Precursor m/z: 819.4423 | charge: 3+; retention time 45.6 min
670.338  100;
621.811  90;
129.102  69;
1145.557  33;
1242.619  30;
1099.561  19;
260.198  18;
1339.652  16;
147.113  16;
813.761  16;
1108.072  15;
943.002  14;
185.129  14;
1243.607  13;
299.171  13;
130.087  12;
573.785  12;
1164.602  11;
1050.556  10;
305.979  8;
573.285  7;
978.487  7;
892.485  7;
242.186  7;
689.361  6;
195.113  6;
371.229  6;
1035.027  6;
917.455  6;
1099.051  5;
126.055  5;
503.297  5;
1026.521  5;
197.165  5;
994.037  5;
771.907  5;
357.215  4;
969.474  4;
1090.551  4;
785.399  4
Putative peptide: KLDNTTAAVQELGRENQSLQIK
Certainty: strong, 90%
Alternatives: n/a
Modified residues: none | Molecular formula: C103H178N32O37 | Calculated monoisotopic mass: 2455.3031 Da | Error: +0.8 ppm | Share of listed intensity explained: 43% | Backbone bonds with an ion: 10 of 21 | Protein: Early endosome antigen 1 (EEA1, Q15075) | Location: 1319-1340 | Neutral mass: 2455.305 Da | Order not fixed by the main ion series: N4-T5, A7-V9, Q10-S18
Peak assignments: 129.102: y1-H2O, 130.087: y1-NH3, 147.113: y1, 242.186: b2, 260.198: y2, 299.171: int(AVQ), 357.215: b3, 371.229: y3-NH3, 771.907: y13^2, 813.761: p-NH3^3, 892.485: y16^2, 943.002: y17^2, 969.474: b18-H2O^2, 978.487: b18^2, 1026.521: b19-NH3^2, 1035.027: b19^2, 1050.556: y19^2, 1090.551: b20-NH3^2, 1099.051: b20^2, 1099.561: y20-NH3^2, 1108.072: y20^2, 1164.602: y21^2

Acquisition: The sample derives from Homo sapiens. The sample: run type: fraction series; material: kidney cortex biopsy, pooled; fraction: gel slice 05. Protease for the digest: trypsin. MS/MS acquired on Q Exactive HF.